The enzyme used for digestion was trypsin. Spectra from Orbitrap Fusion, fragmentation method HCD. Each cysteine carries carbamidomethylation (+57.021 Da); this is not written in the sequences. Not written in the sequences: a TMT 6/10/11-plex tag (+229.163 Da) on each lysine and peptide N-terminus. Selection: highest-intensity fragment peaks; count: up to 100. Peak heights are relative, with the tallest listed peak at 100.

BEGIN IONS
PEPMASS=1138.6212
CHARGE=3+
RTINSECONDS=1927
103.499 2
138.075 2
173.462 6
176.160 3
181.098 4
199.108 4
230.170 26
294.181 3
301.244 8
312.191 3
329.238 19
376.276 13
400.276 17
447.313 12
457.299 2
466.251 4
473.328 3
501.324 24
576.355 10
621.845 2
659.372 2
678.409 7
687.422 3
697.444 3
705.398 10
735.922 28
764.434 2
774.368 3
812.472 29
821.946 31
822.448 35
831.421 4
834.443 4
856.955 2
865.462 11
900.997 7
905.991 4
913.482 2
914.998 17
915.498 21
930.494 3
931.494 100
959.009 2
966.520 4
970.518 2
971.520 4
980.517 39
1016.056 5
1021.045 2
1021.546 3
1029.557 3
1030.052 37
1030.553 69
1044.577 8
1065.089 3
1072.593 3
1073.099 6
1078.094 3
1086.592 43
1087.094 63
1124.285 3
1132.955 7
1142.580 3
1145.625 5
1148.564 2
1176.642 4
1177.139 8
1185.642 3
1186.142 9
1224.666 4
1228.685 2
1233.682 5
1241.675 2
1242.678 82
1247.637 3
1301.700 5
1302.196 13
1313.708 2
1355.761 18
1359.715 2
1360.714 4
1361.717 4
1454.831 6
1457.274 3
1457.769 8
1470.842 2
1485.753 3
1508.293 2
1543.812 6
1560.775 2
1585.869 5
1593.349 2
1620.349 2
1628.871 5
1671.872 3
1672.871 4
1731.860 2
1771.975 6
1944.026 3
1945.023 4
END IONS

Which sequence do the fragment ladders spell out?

The precursor appears at m/z 1138.6212 with charge 3+; its neutral mass is 3412.842 Da.

y fragments, read from the C-terminus, starting with one water and one proton (19.018):
y1 376.276: +357.258 = K(+229.16)
y2 447.313: +71.037 = A
y3 576.355: +129.042 = E
y4 705.398: +129.043 = E
y5 834.443: +129.045 = E
y6 931.494: +97.051 = P
y7 1044.577: +113.083 = L/I
y8 1145.625: +101.048 = T
y9 1242.678: +97.053 = P
y10 1355.761: +113.083 = L/I
y11 1454.831: +99.070 = V
y12 1585.869: +131.038 = M
y14 1771.975: +186.106 = a gap, perhaps S + V
y16 1944.026: +172.051 = a gap, perhaps D + G
The whole peptide (MH+) lies 1469.82 above the last y ion, matching an unassigned stretch

The b series goes from the N-terminus, and its starting value is a proton (1.007):
b1 329.238: +328.231 = V with the terminal +229.16
b2 400.276: +71.038 = A
b3 501.324: +101.048 = T
b5 697.444: +196.120 = a gap, perhaps P + V
b6 812.472: +115.028 = D
b ion 1470.842: +658.370 = an unassigned stretch

Putting the steps together: VAT[196.120]D[658.370][172.051][186.106]MVLPTLPEEEAK. This is not a full sequence. L stands for leucine or isoleucine, which have the same mass.

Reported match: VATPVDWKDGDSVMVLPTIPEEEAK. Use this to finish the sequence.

196.120 Da is PV, whose residues add up to 196.121.
658.370 Da is WK(tmt)D, whose residues add up to 658.364.
172.051 Da is GD, whose residues add up to 172.048.
186.106 Da is SV, whose residues add up to 186.100.
Peptide mass: 3412.841 Da (calculated).

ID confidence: 99%
Fragment matches: [(931.494, "y6"), (1242.678, "y9"), (1030.553, "b15²⁺ 13C"), (1087.094, "b16²⁺ 13C"), (1086.592, "b16²⁺"), (980.517, "b14²⁺"), (1030.052, "b15²⁺"), (822.448, "b11²⁺ 13C"), (821.946, "b11²⁺"), (812.472, "b6"), (735.922, "b9²⁺"), (230.170, "cleaved tag"), (501.324, "b3"), (915.498, "b13²⁺ 13C"), (329.238, "b1"), (1355.761, "y10"), (914.998, "b13²⁺"), (400.276, "b2"), (376.276, "y1"), (1302.196, "y19²⁺ 13C"), (447.313, "y2"), (865.462, "b12²⁺"), (576.355, "y3"), (705.398, "y4"), (1044.577, "y7"), (301.244, "a1"), (1177.139, "b18-NH3²⁺"), (1457.769, "y22²⁺ 13C"), (678.409, "b8²⁺"), (1132.955, "precursor-NH3³⁺"), (1454.831, "y11"), (1771.975, "y14"), (1301.700, "y19²⁺"), (1585.869, "y12"), (1145.625, "y8"), (1233.682, "b19-NH3²⁺"), (199.108, "internal TP"), (1945.023, "y16 13C"), (971.520, "b14-H2O²⁺"), (1224.666, "y9-H2O"), (905.991, "b13-H2O²⁺"), (1176.642, "b18-H2O²⁺"), (466.251, "y6²⁺"), (181.098, "internal TP-H2O"), (834.443, "y5"), (294.181, "internal LPT-H2O"), (1457.274, "y22²⁺"), (473.328, "a3"), (1021.546, "b15-NH3²⁺"), (1944.026, "y16"), (697.444, "b5"), (1185.642, "b18²⁺"), (312.191, "internal LPT"), (659.372, "internal DWK"), (970.518, "internal PVDWKD"), (1470.842, "b9"), (621.845, "y9²⁺"), (913.482, "y6-H2O"), (856.955, "b12-NH3²⁺"), (1021.045, "b15-H2O²⁺"), (764.434, "b10²⁺")]